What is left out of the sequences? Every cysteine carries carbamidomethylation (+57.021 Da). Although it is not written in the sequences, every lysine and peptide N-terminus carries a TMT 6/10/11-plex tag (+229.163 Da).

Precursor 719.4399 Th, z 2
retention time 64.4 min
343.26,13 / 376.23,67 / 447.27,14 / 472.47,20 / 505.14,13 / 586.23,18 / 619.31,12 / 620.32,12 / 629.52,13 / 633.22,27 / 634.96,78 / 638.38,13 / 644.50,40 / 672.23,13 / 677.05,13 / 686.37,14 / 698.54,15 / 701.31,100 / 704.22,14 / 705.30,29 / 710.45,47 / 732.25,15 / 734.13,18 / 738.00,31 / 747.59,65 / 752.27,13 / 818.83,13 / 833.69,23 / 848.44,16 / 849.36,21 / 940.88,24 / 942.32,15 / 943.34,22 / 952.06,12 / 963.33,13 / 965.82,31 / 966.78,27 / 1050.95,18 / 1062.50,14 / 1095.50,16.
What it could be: {"LTLENYVK": "almost certain, 98%"}
Modified residues: only the fixed ones; Calculated mass: 1436.8645 Da; Mass error: +0.5 ppm; Matched intensity: 20%; Cleavages seen: 4 of 7; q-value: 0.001; Protein: Polypeptide N-acetylgalactosaminyltransferase 13 (Galnt13, Q8CF93); Residues: 164-171; Measured neutral mass: 1436.865 Da; Residues whose order the peaks leave open: T2-E4, Y6-V7
Fragment matches: {"y1+": 376.23, "prec-H2O++": 710.45, "y7+": 1095.50, "b4+": 686.37, "b7+": 1062.50, "y4+": 752.27, "b1+": 343.26, "y3+": 638.38}

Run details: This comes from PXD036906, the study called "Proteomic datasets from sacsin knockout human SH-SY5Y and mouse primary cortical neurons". Sample from Mus musculus. The peptides come from proteins digested with trypsin. Peptide fragmentation: CID. Fragment m/z values are accurate only to about 0.5.